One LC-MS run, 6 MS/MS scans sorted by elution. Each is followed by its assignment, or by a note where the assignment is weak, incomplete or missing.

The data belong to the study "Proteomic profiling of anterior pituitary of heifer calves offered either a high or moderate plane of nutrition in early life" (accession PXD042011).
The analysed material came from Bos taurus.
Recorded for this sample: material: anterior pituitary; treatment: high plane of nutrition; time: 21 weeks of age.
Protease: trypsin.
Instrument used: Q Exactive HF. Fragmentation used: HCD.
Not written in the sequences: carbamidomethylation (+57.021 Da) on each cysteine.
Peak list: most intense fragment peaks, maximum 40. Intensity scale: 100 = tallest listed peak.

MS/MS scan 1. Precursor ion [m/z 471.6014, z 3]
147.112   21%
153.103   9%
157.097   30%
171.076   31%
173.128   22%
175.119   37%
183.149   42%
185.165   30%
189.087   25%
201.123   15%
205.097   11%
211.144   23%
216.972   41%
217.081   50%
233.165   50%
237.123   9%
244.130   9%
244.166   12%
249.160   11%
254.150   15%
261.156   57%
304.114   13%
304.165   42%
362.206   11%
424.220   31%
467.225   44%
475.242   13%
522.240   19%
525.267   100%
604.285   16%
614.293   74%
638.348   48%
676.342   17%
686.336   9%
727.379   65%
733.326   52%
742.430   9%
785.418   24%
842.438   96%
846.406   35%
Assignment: no confident match

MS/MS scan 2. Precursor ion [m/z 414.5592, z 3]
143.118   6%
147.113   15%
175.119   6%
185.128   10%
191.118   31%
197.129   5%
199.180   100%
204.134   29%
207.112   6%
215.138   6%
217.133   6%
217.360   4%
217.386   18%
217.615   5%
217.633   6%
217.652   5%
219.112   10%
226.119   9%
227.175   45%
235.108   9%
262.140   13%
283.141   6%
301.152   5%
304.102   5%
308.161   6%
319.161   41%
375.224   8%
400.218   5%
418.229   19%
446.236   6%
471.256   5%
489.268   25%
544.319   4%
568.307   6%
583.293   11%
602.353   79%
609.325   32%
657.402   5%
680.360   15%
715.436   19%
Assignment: unidentified

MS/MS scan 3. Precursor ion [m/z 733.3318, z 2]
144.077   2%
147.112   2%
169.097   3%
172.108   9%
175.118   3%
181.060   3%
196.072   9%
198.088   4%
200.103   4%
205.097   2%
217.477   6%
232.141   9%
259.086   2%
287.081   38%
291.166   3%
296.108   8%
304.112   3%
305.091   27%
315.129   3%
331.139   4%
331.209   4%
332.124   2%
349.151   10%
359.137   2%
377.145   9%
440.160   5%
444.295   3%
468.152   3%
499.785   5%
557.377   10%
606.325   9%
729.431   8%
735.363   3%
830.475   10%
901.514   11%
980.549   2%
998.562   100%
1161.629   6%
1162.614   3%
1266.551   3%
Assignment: unidentified
A peptide near this m/z would explain some peaks: GSCYPATGDLLVGR (2+), giving y1+ 175.118, y2+ 232.141, b3+ 305.091, y3+ 331.209, y4+ 444.295, b4+ 468.152, y5+ 557.377, y8+ 830.475, y9+ 901.514, y10+ 998.562, y11+ 1161.629

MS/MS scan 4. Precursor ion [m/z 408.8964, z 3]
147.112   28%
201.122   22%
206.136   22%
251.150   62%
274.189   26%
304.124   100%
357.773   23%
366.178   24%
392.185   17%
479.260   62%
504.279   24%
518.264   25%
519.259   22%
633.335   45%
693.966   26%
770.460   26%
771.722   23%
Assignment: IHLDLPQNFK
Confidence: very likely
Explained intensity: 42%
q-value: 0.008
From protein: E3 ubiquitin-protein ligase RNF14 (RNF14, A0A3Q1LRV8)
Residues: 38-47
Ion assignments:
147.112	y1+
633.335	y5+
251.150	b2+
479.260	b4+
519.259	y4-NH3+
366.178	HLD internal

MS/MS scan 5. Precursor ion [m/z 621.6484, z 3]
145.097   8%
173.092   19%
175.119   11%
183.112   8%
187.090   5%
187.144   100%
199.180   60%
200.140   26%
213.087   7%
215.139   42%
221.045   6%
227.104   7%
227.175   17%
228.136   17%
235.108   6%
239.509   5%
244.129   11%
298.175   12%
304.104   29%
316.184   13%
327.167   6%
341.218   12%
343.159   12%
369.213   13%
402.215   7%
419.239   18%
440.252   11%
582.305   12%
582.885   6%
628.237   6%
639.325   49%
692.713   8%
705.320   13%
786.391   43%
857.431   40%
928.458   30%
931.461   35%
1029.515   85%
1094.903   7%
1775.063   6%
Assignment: LINIDFTDPEESRWK
Confidence: toss-up
Ion assignments:
931.461	y7+
705.320	y11++
227.175	b2+
341.218	b3+
1029.515	b9+
199.180	a2+
343.159	NID internal
Likely also present: TITAAFGYPFR (2+), giving y1+ 175.119, b2+ 215.139, b3+ 316.184, y3+ 419.239, y4+ 582.305, y5+ 639.325, y6+ 786.391, y7+ 857.431

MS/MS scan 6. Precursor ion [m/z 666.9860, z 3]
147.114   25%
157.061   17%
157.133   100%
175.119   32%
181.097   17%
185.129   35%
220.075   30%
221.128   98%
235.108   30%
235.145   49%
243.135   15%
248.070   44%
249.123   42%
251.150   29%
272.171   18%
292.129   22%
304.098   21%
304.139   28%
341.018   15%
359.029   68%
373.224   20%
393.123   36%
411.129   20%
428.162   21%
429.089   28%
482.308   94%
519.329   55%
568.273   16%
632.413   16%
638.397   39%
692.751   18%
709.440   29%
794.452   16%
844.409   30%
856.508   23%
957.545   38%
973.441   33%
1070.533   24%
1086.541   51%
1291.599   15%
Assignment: ALFDFNGNDEEDLPFKK
Confidence: very likely
Explained intensity: 17%
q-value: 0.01
From protein: Adapter molecule crk (CRK, E1BQ32)
Residues: 212-228
Ion assignments:
147.114	y1+
519.329	y4+
632.413	y5+
185.129	b2+
157.133	a2+